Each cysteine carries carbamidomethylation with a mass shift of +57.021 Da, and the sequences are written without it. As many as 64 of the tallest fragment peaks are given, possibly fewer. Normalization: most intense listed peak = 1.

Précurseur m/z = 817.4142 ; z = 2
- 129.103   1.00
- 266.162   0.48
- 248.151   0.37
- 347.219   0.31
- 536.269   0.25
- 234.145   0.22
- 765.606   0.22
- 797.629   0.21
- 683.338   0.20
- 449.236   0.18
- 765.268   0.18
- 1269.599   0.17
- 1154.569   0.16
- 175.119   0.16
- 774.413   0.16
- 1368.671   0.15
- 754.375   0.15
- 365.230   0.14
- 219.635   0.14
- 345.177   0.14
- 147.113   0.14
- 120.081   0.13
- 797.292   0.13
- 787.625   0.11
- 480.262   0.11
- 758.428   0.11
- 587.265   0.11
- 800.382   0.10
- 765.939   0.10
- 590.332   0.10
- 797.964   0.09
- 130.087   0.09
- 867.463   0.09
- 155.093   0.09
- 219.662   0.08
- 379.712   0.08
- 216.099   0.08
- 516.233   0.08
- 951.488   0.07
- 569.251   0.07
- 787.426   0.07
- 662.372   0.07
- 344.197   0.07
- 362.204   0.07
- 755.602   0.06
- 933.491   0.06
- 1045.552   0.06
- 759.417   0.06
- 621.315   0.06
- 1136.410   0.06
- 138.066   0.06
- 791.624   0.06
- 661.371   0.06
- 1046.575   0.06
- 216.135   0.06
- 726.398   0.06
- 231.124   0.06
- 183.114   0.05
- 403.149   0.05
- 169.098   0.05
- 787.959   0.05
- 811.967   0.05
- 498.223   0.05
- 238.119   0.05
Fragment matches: y1 +K at 147.11, y2 +S at 234.15, y3 +Q at 362.20, y4 +S at 449.24, y5 +S at 536.27, y6 +F at 683.34, y7 +A at 754.38, y8 +L at 867.46, y11 +GTE at 1154.57, y12 +N[Deamidated] at 1269.60, y13 +V at 1368.67, b2 +HK at 266.16, b3 +V at 365.23, b4 +N[Deamidated] at 480.26, b9 at 951.49, y1-H2O at 129.10, y1-NH3 at 130.09, y2-H2O at 216.14, y3-H2O at 344.20, y3-NH3 at 345.18, b2-H2O at 248.15, b3-H2O at 347.22, internal-SQ at 216.10, internal-N[Deamidated]GTE at 403.15, Imm-F at 120.08
Best candidate: HKVN[Deamidated]GTELAFSSQSK
Reliability: very strong
PTMs: deamidation on N4 | Elemental formula: C70H112N20O25 | Precursor error: +1.9 ppm | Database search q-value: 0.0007 | From protein: Clustered mitochondria protein 1 (CLU1, Q03690) | Protein positions: 557-571 | Measured neutral mass: 1632.814 Da

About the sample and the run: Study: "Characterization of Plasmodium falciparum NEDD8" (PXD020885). The biological source of the sample is Saccharomyces cerevisiae. Recorded for this sample: strain: BY4741; material: anti-HA immunoprecipitate of cell lysate; genotype: rub1 deletion expressing HA-tagged P. falciparum NEDD8; treatment: anti-HA immunoprecipitation; medium: YPD; extract: in-gel tryptic digest. Enzyme used for proteolysis: trypsin. Which instrument and fragmentation? Q Exactive HF and HCD.